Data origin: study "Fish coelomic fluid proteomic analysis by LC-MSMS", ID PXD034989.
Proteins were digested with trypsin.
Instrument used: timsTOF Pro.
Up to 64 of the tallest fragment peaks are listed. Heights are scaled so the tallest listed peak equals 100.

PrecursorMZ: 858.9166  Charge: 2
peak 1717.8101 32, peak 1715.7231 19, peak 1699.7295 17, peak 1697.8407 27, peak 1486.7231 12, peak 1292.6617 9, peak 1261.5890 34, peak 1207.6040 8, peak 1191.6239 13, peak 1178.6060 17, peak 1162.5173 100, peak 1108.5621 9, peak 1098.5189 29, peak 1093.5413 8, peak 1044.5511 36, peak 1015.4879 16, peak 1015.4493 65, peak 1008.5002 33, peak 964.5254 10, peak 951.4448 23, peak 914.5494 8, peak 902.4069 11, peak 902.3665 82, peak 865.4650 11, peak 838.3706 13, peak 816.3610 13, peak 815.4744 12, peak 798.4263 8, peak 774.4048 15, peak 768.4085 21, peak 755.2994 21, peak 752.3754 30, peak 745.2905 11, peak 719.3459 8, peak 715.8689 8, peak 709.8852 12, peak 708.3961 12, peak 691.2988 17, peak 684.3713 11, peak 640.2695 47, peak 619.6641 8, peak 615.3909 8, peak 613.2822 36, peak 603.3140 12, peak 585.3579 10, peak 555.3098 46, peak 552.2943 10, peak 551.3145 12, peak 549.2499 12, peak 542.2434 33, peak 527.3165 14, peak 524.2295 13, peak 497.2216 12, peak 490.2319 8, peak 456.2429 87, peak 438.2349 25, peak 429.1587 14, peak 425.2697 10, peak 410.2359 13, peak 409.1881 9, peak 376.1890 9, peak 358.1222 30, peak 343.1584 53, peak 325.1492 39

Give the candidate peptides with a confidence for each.
EVNLVFLFDGSSSM[Oxidation]R, 99%

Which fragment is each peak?
1162.52 y10 | 456.24 b4 | 902.37 y8 | 1015.45 y9 | 343.16 b3 | 640.27 y6 | 555.31 b5 | 325.15 b3-H2O | 1261.59 y11 | 1098.52 y10-CH4SO | 438.23 b4-H2O | 951.44 y9-CH4SO | 755.30 y7 | 691.30 y7-CH4SO | 527.32 a5 | 838.37 y8-CH4SO | 815.47 b7 | 684.37 b6-H2O | 376.19 internal LFD | 409.19 y3 | 798.43 b7-NH3